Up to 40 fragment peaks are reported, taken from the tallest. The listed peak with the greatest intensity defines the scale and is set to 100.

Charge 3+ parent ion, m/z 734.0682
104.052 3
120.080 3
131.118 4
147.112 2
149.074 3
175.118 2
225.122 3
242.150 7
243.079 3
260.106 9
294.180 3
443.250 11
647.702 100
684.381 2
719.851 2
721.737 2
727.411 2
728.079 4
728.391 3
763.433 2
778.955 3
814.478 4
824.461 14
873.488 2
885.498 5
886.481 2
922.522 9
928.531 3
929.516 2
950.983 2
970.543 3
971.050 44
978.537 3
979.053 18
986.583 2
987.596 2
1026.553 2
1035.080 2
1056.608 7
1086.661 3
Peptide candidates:
* MQPPVPGPLGLLDPAEGLSRR [90%]
PTMs: none | Elemental formula: C97H162N28O28S | Monoisotopic mass: 2199.1834 Da | Precursor error: -0.3 ppm | Backbone bonds with an ion: 6 of 20 | Observed mass: 2199.183 Da
Interpreted peaks:
104.052 3 M immonium
120.080 3 unassigned
131.118 4 unassigned
147.112 2 unassigned
149.074 3 unassigned
175.118 2 y1
225.122 3 unassigned
242.150 7 unassigned
243.079 3 b2-NH3
260.106 9 b2
294.180 3 int. PPV
443.250 11 y8²⁺
647.702 100 y19³⁺
684.381 2 unassigned
719.851 2 unassigned
721.737 2 unassigned
727.411 2 unassigned
728.079 4 unassigned
728.391 3 parent-NH3³⁺
763.433 2 unassigned
778.955 3 unassigned
814.478 4 unassigned
824.461 14 y16²⁺
873.488 2 unassigned
885.498 5 y8
886.481 2 unassigned
922.522 9 y18²⁺
928.531 3 unassigned
929.516 2 unassigned
950.983 2 unassigned
970.543 3 unassigned
971.050 44 y19²⁺
978.537 3 unassigned
979.053 18 unassigned
986.583 2 unassigned
987.596 2 unassigned
1026.553 2 unassigned
1035.080 2 y20²⁺
1056.608 7 unassigned
1086.661 3 unassigned

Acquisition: Recorded for this sample: run type: standard. Fragmentation was done with HCD. These are synthetic peptides, not a digest.